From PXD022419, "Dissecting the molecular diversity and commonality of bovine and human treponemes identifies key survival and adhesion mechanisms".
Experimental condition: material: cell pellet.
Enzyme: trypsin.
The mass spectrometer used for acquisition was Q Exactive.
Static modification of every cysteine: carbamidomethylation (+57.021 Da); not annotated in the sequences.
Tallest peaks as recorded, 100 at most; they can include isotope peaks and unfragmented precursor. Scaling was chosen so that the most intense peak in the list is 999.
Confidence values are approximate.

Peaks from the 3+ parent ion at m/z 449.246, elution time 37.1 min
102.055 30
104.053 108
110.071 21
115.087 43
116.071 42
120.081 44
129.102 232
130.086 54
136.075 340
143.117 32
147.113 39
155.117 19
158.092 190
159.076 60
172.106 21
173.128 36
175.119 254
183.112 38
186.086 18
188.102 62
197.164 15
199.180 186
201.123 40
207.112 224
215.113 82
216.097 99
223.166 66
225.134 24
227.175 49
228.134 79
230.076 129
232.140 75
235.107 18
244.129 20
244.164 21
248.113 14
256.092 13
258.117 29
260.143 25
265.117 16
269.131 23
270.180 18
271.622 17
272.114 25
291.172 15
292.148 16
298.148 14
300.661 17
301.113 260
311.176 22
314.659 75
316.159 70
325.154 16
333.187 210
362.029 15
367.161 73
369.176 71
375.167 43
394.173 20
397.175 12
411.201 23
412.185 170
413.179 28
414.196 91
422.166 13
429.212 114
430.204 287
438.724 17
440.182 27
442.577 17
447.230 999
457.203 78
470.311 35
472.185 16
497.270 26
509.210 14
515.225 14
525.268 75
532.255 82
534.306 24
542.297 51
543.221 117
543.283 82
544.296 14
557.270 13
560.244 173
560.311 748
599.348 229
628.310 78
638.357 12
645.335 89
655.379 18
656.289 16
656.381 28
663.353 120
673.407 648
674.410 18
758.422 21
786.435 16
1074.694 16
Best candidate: MKDNAILINTGR
Est. probability: 0.98
Chemical formula: C56H100N18O18S
Theoretical neutral mass: 1344.7184 Da
Share of listed intensity explained: 64%
Cleavages seen: 9 of 11
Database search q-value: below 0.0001
Protein match: D-lactate dehydrogenase (HMPREF9195_01426, A0AA87NM46)
Identified fragments: 104.053 Imm-M | 158.092 y1-NH3 | 159.076 TG internal | 175.119 y1 | 186.086 NA internal | 188.102 NT-CO internal | 199.180 IL-CO internal | 215.113 y2-NH3 | 216.097 NT internal | 227.175 IL internal | 228.134 IN internal | 230.076 DN internal | 232.140 y2 | 244.129 KD internal | 260.143 b2 | 271.622 b5-H2O++ | 272.114 b5-NH3++ | 301.113 DNA internal | 316.159 y3-NH3 | 333.187 y3 | 375.167 b3 | 414.196 DNAI internal | 429.212 y4-H2O | 430.204 y4-NH3 | 447.230 y4 | 472.185 b4-NH3 | 532.255 a5 | 542.297 y5-H2O | 543.221 b5-NH3 | 543.283 y5-NH3 | 560.244 b5 | 560.311 y5 | 655.379 y6-H2O | 656.381 y6-NH3 | 673.407 y6 | 674.410 y6 M+1